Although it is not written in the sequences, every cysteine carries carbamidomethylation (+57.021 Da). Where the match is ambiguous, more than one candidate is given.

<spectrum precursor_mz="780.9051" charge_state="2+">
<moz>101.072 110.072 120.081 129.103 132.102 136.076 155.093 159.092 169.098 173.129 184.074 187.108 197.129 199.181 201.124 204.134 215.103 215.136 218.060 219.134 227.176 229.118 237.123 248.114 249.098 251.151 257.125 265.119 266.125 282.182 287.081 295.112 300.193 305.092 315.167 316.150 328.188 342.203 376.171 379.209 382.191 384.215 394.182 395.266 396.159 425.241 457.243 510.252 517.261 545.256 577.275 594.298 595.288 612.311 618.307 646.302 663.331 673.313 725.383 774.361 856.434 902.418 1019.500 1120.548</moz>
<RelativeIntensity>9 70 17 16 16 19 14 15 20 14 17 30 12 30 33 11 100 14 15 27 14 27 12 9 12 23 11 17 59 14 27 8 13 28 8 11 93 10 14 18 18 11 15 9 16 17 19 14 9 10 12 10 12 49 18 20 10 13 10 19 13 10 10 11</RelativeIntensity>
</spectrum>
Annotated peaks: 132.102 = y1, 219.134 = y2, 612.311 = y5, 856.434 = y7, 1019.500 = y8, 510.252 = y8++, 1120.548 = y9, 215.103 = b2, 328.188 = b3, 201.124 = y2-H2O, 457.243 = y4-H2O, 594.298 = y5-H2O, 595.288 = y5-NH3, 663.331 = b11-NH3++, 187.108 = a2, 300.193 = a3, 199.181 = int. LL-CO, 227.176 = int. LL, 229.118 = int. DL, 237.123 = int. TY-CO, 251.151 = int. LH, 257.125 = int. QQ, 265.119 = int. TY, 266.125 = int. HQ, 295.112 = int. YM, 342.203 = int. DLL, 379.209 = int. LHQ, 382.191 = int. MLH, 394.182 = int. HQQ, 396.159 = int. TYM, 545.256 = int. YMLH, 101.072 = Imm-Q, 110.072 = Imm-H, 136.076 = Imm-Y
Possible peptides:
1. VDLLTYMLHQQSL, secure
Modified residues: none
Calculated monoisotopic mass: 1559.8018 Da
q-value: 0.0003
Species: Neurospora crassa
Residues whose order the peaks leave open: V1-D2, M7-L8, H9-Q11

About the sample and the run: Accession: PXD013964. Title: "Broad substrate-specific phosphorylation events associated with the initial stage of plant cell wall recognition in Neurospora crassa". The sample was taken from Neurospora crassa. Sample conditions: strain: FGSC 2489; genotype: wild type; medium: Vogel's salts, pre-grown on 2% sucrose; treatment: D-galacturonic acid + L-rhamnose; dose: 1 mM each; time: 2 minute. The sample was digested using trypsin. Instrument for these spectra: Q Exactive.